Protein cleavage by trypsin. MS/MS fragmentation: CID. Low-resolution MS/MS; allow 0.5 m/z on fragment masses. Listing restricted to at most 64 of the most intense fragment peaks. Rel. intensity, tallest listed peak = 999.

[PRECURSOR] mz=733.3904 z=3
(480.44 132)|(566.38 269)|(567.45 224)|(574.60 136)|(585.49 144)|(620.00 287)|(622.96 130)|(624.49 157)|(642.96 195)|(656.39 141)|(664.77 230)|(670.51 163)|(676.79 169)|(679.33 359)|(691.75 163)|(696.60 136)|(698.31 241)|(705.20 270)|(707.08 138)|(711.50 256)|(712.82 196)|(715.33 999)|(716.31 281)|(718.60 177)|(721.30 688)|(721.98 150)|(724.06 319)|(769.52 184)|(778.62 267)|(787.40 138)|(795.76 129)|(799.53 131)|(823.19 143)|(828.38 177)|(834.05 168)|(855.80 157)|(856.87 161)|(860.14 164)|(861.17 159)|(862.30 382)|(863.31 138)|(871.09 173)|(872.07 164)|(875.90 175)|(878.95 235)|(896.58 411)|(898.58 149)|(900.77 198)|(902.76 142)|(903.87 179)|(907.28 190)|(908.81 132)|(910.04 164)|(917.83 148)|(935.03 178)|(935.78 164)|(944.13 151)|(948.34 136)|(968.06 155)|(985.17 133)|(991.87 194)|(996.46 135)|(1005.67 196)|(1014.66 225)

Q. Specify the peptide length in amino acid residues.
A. A total of 20 residues.

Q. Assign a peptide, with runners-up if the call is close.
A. VAWEVALESESTPTSLVLTR[Label:13C(6)15N(4)] (secure)

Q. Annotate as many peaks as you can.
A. 799.53 y(7)+; 896.58 y(8)+; 715.33 y(13)++; 1014.66 y(18)++; 656.39 b(6)+; 769.52 b(7)+; 898.58 b(8)+; 900.77 b(17)++